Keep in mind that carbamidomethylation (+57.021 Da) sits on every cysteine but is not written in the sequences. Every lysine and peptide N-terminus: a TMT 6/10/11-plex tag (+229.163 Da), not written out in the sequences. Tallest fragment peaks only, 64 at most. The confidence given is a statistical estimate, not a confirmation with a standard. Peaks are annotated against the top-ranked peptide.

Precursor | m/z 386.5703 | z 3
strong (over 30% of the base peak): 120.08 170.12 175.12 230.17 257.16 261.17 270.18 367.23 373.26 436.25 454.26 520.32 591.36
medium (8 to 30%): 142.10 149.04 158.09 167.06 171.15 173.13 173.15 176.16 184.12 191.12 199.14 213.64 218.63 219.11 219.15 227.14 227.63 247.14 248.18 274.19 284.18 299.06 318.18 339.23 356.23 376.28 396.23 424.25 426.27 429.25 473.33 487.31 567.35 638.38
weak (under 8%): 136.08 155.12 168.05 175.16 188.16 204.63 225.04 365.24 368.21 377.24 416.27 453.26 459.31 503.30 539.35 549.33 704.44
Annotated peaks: 175.12 y1 +R | 274.19 y2 +V | 373.26 y3 +V | 520.32 y4 +F | 591.36 y5 +A | 704.44 y6 +L | 367.23 b1 +H | 184.12 b1++ | 454.26 b2 +S | 227.63 b2++ | 567.35 b3 +L | 284.18 b3++ | 638.38 b4 +A | 158.09 y1-NH3 | 257.16 y2-NH3 | 356.23 y3-NH3 | 503.30 y4-NH3 | 436.25 b2-H2O | 218.63 b2-H2O++ | 549.33 b3-H2O | 339.23 a1 | 426.27 a2 | 539.35 a3 | 171.15 internal-VV-CO | 191.12 internal-AF-CO | 199.14 internal-VV | 219.11 internal-AF | 219.15 internal-FV-CO | 247.14 internal-FV | 318.18 internal-AFV | 120.08 imm. F | 230.17 tag ion
Proposed peptide: HSLAFVVR (very high, 99%)
Modified residues: only the fixed ones; Chemical formula: C51[13C]4H89N14[15N]O12; Theoretical neutral mass: 1156.6920 Da; Explained intensity: 70%; Bonds covered: 7 of 7; Organism: Homo sapiens

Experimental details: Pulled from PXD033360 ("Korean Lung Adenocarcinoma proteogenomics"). The sample is from Homo sapiens. Sample conditions: material: lung tissue; clinical group: never-smoker lung adenocarcinoma without EGFR or ALK alteration; extract: tryptic peptides, high-pH reversed-phase fraction, global proteome; fraction: 14. Proteolysis: trypsin. Instrument and fragmentation method: Q Exactive, HCD.